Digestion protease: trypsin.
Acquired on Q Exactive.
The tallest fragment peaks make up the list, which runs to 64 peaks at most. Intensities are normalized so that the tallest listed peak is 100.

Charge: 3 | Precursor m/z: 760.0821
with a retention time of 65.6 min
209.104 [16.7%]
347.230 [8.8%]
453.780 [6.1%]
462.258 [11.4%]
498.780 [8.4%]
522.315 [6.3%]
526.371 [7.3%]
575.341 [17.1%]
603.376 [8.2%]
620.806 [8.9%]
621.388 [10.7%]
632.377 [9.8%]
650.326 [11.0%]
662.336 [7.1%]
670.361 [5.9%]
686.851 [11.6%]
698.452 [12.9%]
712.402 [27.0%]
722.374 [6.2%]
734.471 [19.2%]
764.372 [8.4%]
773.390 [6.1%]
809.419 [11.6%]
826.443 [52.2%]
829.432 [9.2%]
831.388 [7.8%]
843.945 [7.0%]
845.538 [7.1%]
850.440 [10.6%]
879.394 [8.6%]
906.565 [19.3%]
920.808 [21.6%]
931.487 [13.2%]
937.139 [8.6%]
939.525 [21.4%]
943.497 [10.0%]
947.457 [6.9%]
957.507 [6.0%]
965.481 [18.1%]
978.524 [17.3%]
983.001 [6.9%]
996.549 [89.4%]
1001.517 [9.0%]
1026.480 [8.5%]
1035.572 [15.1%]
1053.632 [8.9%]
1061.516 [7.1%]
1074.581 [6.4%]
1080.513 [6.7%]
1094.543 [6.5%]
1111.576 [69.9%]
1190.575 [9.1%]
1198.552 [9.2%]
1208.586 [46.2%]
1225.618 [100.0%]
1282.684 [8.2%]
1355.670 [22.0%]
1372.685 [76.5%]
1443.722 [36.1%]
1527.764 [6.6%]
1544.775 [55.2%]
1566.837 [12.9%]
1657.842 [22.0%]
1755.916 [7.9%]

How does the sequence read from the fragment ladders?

The precursor, m/z 760.0821 with charge state 3+, has neutral mass 2277.224 Da.

y series from the C-terminal end, starting value H2O + H+ (19.018):
y 347.230: +328.212 = residues left unassigned
y 462.258: +115.028 = D
y 575.341: +113.083 = L/I
y 712.402: +137.061 = H
y 826.443: +114.041 = N
y 939.525: +113.082 = L/I
y 996.549: +57.024 = G
y 1111.576: +115.027 = D
y 1225.618: +114.042 = N
y 1372.685: +147.067 = F
y 1443.722: +71.037 = A
y 1544.775: +101.053 = T
y 1657.842: +113.067 = L/I
The gap from the last y ion to the whole peptide (MH+) is 620.39, which corresponds to residues left unassigned

b ladder from the N-terminus, baseline proton = 1.007:
b2 209.104: +208.097 = maybe A + H; order not shown
b 522.315: +313.211 = residues left unassigned
b 621.388: +99.073 = V
b 734.471: +113.083 = L/I
b 906.565: +172.094 = maybe A + T; order not shown
b 1053.632: +147.067 = F
b 1282.684: +229.052 = maybe D + N; order not shown
b 1566.837: +284.153 = maybe Q + R; order not shown

Sequence with mass gaps: <gap 208.097><gap 313.211>VLTAFNDGLNHLD<gap 328.212>. L = Leu or Ile.

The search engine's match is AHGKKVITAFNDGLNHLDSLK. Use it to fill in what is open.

Gap 208.097 -> AH (208.096)
Gap 313.211 -> GKK (313.211)
Gap 328.212 -> SLK (328.211)
The whole peptide comes to 2277.223 Da, against 2277.224 measured.

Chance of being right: 99%
Labelled peaks: {"b2": 209.10, "y3": 347.23, "b9^2+": 453.78, "y4": 462.26, "y9^2+": 498.78, "b5": 522.32, "y5": 575.34, "b6-18": 603.38, "b6": 621.39, "b13^2+": 670.36, "y12^2+": 686.85, "y6": 712.40, "y13^2+": 722.37, "b7": 734.47, "y14-17^2+": 764.37, "y7-17": 809.42, "y7": 826.44, "y15^2+": 829.43, "b16-17^2+": 843.95, "b9": 906.57, "y8": 939.53, "b18-18^2+": 957.51, "y9": 996.55, "b19-17^2+": 1001.52, "y19^2+": 1035.57, "b10": 1053.63, "y10-17": 1094.54, "y10": 1111.58, "y11-17": 1208.59, "y11": 1225.62, "b12": 1282.68, "y12-17": 1355.67, "y12": 1372.69, "y13": 1443.72, "y14-17": 1527.76, "y14": 1544.78, "b15": 1566.84, "y15": 1657.84}